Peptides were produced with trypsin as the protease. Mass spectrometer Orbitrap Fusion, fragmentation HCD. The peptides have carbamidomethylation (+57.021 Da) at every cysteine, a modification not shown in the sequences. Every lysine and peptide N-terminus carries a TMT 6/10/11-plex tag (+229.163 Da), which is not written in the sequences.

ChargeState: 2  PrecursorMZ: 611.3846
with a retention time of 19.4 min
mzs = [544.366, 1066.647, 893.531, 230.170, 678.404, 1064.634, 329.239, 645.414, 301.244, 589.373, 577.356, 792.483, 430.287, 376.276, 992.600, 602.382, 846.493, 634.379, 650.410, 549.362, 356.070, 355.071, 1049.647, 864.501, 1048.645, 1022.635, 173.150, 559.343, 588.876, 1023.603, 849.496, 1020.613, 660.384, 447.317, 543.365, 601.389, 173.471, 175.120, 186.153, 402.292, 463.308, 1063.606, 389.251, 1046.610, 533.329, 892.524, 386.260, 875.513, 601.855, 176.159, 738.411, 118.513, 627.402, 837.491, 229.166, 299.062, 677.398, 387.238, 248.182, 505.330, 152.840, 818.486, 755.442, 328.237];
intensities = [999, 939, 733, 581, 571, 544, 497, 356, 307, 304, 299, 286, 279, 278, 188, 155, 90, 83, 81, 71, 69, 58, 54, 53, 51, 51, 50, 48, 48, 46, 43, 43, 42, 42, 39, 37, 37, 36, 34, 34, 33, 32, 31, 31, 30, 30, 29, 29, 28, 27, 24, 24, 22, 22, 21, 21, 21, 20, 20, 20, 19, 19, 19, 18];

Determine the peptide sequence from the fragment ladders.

A neutral mass of 1220.755 Da follows from the precursor at m/z 611.3846 with charge 2+.

The y ladder begins at 19.018 (water plus a proton) and is read from the C-terminus:
y1 376.276: +357.258 = K(+229.16)
y2 447.317: +71.041 = A
y3 544.366: +97.049 = P
y4 645.414: +101.048 = T
y5 792.483: +147.069 = F
y6 893.531: +101.048 = T
MH+ minus the last y ion: 328.23 = V with the terminal +229.16

b series, reading in from the N-terminus, initial value a proton (1.007):
b1 329.239: +328.232 = V with the terminal +229.16
b2 430.287: +101.048 = T
b3 577.356: +147.069 = F
b4 678.404: +101.048 = T
b6 846.493: +168.089 = a gap consistent with A + P
Last b ion to MH+ minus water: 357.26 = K(+229.16)

Spectrum assigned to VTFTPAK (calc. 1220.753 Da).

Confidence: secure
Marked peaks:
ion	m/z
cleaved tag	230.17
a1	301.24
b1	329.24
y1	376.28
a2	402.29
b2	430.29
y2	447.32
y3	544.37
a3	549.36
b3-H2O	559.34
b3	577.36
parent-H2O++	602.38
y4-H2O	627.40
y4	645.41
a4	650.41
b4	678.40
y5	792.48
b6	846.49
y6-H2O	875.51
y6	893.53